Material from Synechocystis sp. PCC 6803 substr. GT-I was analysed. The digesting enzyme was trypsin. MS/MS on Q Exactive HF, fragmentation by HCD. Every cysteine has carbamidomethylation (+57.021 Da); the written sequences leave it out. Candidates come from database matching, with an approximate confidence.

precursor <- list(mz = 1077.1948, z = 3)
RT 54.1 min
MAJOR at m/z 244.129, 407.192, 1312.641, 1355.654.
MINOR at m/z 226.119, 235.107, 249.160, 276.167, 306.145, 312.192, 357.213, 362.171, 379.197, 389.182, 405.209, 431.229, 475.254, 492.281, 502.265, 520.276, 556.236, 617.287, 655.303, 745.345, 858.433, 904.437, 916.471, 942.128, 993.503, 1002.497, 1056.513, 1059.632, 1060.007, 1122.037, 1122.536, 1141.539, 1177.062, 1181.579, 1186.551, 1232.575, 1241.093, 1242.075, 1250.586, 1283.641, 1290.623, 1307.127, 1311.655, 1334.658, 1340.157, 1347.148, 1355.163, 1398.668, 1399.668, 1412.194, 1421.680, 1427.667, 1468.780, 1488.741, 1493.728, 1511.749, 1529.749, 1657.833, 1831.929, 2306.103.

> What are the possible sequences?
1. TAAYIPIQEMSINRVDDPEEVLQPN[+0.9840]ETR (almost certain)

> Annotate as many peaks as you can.
b3-H2O at 226.119; int AY at 235.107; b3 at 244.129; y2 at 276.167; int AAY at 306.145; a4 at 379.197; b4-H2O at 389.182; y3 at 405.209; b4 at 407.192; a5 at 492.281; b5-H2O at 502.265; b5 at 520.276; y5 at 617.287; y6 at 745.345; y7 at 858.433; y18++ at 1056.513; y19++ at 1122.037; y19++ M+1 at 1122.536; y20++ at 1186.551; y21-NH3++ at 1242.075; y21++ at 1250.586; y11 at 1312.641; b24-NH3++ at 1347.148; b24++ at 1355.654; y24++ at 1412.194; y12 at 1427.667; y25++ at 1493.728